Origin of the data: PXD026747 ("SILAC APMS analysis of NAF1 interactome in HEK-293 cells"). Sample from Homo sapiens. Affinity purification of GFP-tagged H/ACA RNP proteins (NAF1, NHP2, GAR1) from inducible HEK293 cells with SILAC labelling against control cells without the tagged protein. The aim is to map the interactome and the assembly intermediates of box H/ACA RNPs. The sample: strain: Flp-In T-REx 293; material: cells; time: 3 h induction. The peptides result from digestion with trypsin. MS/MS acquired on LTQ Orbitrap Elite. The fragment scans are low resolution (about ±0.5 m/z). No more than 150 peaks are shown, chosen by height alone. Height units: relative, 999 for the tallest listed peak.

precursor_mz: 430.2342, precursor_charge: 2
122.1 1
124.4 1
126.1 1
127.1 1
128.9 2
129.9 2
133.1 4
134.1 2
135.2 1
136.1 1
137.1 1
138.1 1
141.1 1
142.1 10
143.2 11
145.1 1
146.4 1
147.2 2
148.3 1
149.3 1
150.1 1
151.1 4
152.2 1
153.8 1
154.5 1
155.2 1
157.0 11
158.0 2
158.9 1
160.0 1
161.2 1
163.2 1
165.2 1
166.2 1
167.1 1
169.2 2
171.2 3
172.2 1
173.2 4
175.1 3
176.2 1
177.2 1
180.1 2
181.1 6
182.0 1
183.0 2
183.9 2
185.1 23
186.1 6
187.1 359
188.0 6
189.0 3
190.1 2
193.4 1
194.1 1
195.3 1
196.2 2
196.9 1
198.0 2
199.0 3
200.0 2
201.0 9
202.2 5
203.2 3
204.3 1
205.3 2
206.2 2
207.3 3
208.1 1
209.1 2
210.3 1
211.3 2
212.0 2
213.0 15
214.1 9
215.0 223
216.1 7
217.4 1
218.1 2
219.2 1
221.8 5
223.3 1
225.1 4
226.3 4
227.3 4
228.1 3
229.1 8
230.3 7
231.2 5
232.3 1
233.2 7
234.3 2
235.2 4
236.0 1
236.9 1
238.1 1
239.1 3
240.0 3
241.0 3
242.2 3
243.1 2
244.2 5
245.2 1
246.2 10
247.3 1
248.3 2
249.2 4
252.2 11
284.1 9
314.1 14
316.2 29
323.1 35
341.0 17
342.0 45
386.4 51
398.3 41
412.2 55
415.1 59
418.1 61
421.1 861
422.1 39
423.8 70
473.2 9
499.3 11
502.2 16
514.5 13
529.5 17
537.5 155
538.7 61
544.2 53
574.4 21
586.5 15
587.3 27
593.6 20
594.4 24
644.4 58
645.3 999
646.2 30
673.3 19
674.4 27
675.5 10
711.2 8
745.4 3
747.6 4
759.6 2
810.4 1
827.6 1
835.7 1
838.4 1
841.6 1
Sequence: TITEYAR(+6) (95%)
PTMs: a heavy SILAC label on R7; Molecular formula: C31[13C]6H60N10O13; Calculated mass: 858.4543 Da; Backbone bonds with an ion: 3 of 6; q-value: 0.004; Species: Homo sapiens; Measured neutral mass: 858.454 Da; Order not fixed by the main ion series: T1-I2, Y5-R7
Assignments: 415.1 (y3) | 544.2 (y4) | 645.3 (y5) | 323.1 (y5(2+)) | 215.0 (b2) | 316.2 (b3) | 398.3 (y3-NH3) | 187.1 (a2) | 421.1 (p-H2O(2+)) | 646.2 (y5+i)